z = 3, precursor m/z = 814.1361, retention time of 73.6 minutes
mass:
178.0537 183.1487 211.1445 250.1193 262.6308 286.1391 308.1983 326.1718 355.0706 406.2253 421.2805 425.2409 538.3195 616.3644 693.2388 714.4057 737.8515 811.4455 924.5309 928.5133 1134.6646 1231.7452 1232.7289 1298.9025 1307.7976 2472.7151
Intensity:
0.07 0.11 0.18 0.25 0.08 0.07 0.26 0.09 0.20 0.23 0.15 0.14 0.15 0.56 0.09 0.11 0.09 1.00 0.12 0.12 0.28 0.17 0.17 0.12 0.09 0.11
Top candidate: NYPVEVLLPLAPPLLPPNNTLR
Estimated confidence: uncertain, 60%
Next best: none in contention
Neutral mass: 2439.386 Da
Matched peaks: y7 at 811.4455, y7++ at 406.2253, y8 at 924.5309, y10 at 1134.6646, y11++ at 616.3644, b8 at 928.5133, a2 at 250.1193, internal LP-CO at 183.1487, internal LP at 211.1445, internal PPL at 308.1983, internal PVE at 326.1718, internal PPLL at 421.2805, internal PVEV at 425.2409

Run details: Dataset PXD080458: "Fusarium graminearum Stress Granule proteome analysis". The sample was taken from Fusarium graminearum. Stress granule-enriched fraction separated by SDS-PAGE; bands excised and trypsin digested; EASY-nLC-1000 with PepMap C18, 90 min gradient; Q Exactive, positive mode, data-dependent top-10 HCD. Recorded for this sample: extract: stress granule-enriched fraction. For digestion, trypsin was used. The instrument was Q Exactive.